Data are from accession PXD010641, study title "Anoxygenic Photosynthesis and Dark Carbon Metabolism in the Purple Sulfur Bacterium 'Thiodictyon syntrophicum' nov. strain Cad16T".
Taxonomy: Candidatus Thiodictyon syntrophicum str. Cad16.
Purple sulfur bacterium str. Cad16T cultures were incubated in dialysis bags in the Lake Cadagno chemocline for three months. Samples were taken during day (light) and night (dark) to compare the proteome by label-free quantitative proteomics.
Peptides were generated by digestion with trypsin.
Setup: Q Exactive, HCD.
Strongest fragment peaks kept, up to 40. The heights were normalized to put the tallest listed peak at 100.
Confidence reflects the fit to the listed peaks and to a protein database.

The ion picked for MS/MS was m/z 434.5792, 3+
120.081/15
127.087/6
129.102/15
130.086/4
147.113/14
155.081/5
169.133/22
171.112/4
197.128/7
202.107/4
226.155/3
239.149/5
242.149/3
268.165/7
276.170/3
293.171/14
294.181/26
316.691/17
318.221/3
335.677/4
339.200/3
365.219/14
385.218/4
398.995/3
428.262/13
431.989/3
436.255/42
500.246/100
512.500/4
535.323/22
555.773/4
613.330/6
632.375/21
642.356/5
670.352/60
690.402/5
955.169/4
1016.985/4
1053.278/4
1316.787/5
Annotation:
y1 147.113
y2 294.181
y3 365.219
y4 436.255
y5 535.323
y5 2+ 268.165
y6 632.375
y6 2+ 316.691
b3 385.218
b4 500.246
b5 613.330
b6 670.352
b6 2+ 335.677
y1-H2O 129.102
y1-NH3 130.086
y2-H2O 276.170
b2-NH3 239.149
b2-NH3 2+ 120.081
a6 642.356
int GP-CO 127.087
int GP 155.081
int PV-CO 169.133
int IG 171.112
int PV 197.128
int VAA 242.149
int PVAA 339.200
Top candidate: VREDIGPVAAFK
ID confidence: 0.99
Formula: C59H96N16O17; Theoretical neutral mass: 1300.7139 Da; Precursor error: +1.4 ppm; Intensity explained: 86%; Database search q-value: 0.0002; Order taken from the database: V1-E3